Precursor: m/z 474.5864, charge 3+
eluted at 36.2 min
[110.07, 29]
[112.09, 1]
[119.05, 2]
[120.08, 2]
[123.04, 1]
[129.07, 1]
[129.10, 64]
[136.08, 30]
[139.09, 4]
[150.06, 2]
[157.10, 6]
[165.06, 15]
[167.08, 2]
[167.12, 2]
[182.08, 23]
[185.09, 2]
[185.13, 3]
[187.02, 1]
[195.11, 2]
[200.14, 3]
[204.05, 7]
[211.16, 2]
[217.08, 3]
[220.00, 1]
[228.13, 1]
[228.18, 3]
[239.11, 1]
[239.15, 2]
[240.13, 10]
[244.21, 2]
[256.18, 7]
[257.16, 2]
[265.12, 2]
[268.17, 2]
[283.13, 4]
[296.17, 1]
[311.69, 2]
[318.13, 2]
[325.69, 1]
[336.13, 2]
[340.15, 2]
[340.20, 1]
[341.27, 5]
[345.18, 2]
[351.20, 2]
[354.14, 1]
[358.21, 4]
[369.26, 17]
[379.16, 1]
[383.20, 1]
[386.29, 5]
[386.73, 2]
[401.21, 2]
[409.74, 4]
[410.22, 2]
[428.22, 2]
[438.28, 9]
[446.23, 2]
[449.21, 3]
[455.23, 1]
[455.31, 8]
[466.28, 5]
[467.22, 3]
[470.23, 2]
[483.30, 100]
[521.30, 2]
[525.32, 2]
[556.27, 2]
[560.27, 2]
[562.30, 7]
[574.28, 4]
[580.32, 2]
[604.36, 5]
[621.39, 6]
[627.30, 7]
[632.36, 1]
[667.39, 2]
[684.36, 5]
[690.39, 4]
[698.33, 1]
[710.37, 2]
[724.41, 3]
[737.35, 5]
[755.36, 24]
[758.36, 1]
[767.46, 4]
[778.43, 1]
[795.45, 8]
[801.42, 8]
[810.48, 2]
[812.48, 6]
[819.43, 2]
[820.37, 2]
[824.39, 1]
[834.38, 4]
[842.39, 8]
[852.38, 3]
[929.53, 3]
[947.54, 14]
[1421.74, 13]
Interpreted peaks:
ion	m/z
Imm-R-NH3	112.09
b_2-NH3++	120.08
internal-GA	129.07
Imm-Y	136.08
internal-PS-CO	157.10
internal-PS-H2O	167.08
y_1	182.08
internal-PS	185.09
internal-AK	200.14
internal-TD	217.08
internal-LN	228.13
a_2	228.18
b_2-NH3	239.15
b_2	256.18
internal-GAK	257.16
y_2-H2O	265.12
y_2	283.13
internal-TDT	318.13
b_6-NH3++	325.69
a_3	341.27
internal-KTD	345.18
internal-GAKT	358.21
b_3	369.26
internal-KTDT	446.23
a_4	455.31
b_4-NH3	466.28
y_9++	470.23
b_4	483.30
y_5	627.30
b_6	667.39
b_7	724.41
y_7-H2O	737.35
y_7	755.36
a_8	767.46
b_8-NH3	778.43
b_8	795.45
y_8-H2O	824.39
y_8	842.39
parent	1421.74
Best match: RVLNPSGAKTDTY
Match probability: 99%
Other candidates: none found
Elemental formula: C61H100N18O21
Monoisotopic mass: 1420.7310 Da
Precursor error: +4.4 ppm
Matched intensity: 52%
Cleavages seen: 9 of 12
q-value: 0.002
From protein: Filamin-C (FLNC, Q14315)
Residues: 1291-1303

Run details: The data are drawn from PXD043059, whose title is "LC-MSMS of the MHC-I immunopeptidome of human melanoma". The sample was sourced from Homo sapiens. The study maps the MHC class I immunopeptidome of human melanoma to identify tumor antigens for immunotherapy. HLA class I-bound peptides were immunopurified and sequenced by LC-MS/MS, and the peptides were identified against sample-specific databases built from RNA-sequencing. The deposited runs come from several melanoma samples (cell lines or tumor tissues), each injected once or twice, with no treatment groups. Experimental condition: extract: MHC class I immunoprecipitated peptides. No protease digestion was performed before the peptides were measured. Instrument | orbitrap.